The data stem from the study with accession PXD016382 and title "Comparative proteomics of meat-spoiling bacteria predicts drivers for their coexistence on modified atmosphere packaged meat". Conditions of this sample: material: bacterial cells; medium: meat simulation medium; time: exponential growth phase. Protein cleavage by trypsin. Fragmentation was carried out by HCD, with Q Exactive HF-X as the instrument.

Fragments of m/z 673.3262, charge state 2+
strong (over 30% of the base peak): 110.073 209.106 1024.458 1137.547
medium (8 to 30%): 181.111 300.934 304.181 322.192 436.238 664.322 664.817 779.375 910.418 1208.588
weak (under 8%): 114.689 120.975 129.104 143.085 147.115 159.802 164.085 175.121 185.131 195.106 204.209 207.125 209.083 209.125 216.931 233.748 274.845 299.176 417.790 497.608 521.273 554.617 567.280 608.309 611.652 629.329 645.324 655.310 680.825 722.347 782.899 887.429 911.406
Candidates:
* HALNMGNSGTSTR 0.99
Formula: C52H88N20O20S; Precursor mass error: +12.9 ppm; Share of listed intensity explained: 84%; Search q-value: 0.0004; Observed mass: 1344.638 Da; Order not fixed by the main ion series: G9-T12
Peak annotations:
110.073: immonium H
175.121: y1
181.111: a2
185.131: internal AL
209.106: b2
299.176: internal ALN
304.181: b3-H2O
322.192: b3
436.238: b4
521.273: y5
567.280: b5
608.309: y6
664.322: precursor-H2O^2
664.817: precursor-NH3^2
722.347: y7
779.375: y8
910.418: y9
1024.458: y10
1137.547: y11
1208.588: y12